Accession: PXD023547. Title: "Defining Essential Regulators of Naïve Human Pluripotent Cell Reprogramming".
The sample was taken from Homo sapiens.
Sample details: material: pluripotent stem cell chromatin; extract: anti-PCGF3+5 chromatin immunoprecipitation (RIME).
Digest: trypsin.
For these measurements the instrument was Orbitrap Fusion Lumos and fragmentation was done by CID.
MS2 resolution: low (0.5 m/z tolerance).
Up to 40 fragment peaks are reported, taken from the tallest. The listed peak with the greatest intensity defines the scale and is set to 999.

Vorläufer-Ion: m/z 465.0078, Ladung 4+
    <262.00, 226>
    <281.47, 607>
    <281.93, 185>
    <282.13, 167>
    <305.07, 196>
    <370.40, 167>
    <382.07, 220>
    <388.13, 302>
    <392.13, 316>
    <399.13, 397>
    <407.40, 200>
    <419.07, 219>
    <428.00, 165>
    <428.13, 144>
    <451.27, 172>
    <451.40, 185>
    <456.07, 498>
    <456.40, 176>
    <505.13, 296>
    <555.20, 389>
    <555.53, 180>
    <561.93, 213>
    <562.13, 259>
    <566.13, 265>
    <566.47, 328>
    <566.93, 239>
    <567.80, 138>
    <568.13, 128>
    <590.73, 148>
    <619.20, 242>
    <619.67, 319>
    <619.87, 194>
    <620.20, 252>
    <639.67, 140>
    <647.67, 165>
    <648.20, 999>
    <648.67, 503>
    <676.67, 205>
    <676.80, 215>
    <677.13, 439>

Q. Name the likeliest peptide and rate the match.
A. {"[TMTpro]-SINEK[TMTpro]DYHSR": "99%"}

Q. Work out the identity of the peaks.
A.
m/z 262.00: y2
m/z 281.47: y4(2+)
m/z 382.07: y3-NH3
m/z 392.13: b1
m/z 399.13: y3
m/z 505.13: b2
m/z 555.20: y6(2+)
m/z 562.13: y4
m/z 590.73: b5(2+)
m/z 619.20: b3
m/z 619.67: y7(2+)
m/z 648.20: b6(2+)
m/z 676.80: y8(2+)
m/z 677.13: y5

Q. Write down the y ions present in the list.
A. y2, y3, y4, y5, y6, y7 and y8.

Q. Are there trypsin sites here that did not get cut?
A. 1; cleavage was missed after K5.

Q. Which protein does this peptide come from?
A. Dual specificity protein kinase CLK1 (CLK1, P49759), residues 61 to 70.

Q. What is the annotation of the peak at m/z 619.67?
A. m/z: 619.67 | Ion: y7(2+) | Description: the last 7 residues (EKDYHSR), charge 2+